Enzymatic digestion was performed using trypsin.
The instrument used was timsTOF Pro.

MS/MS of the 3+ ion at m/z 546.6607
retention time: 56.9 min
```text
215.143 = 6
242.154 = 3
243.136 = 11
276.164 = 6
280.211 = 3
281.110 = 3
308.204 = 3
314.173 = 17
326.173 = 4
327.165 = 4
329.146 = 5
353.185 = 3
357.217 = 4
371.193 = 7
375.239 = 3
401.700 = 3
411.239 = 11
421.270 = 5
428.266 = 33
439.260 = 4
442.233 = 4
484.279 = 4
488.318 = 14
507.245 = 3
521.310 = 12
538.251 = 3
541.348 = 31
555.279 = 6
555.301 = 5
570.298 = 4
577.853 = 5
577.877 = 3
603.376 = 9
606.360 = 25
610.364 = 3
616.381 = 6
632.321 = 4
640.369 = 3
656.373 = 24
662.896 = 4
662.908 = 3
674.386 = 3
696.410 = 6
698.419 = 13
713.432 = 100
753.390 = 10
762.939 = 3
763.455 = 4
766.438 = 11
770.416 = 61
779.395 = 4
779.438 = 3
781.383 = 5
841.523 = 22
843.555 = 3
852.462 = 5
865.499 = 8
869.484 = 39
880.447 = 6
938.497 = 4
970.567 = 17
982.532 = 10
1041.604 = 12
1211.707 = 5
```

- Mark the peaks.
  y2 +TR 276.16 | y3 +V 375.24 | y4 +L 488.32 | y5 +Q 616.38 | y6 +P 713.43 | y6^2 357.22 | y7 +K 841.52 | y7^2 421.27 | y8 +E 970.57 | y9 +A 1041.60 | y9^2 521.31 | y10^2 +L 577.85 | y11 +G 1211.71 | y11^2 606.36 | y12^2 +L 662.90 | y13^2 +A 698.42 | y14^2 +E 762.94 | b2 +LE 243.14 | b3 +A 314.17 | b5 +LG 484.28 | y6-17 696.41 | b8-18 779.44 | a2 215.14 | int EALG 371.19

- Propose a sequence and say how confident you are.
  * LEALGLAEKPQLVTR (prob. 99%)

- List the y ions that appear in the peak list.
  y2, y3, y4, y5, y6, y7, y8, y9, y10, y11, y12, y13 and y14.

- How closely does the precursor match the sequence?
  The calculated m/z equals 546.6577; accordingly, the error equals +5.5 ppm.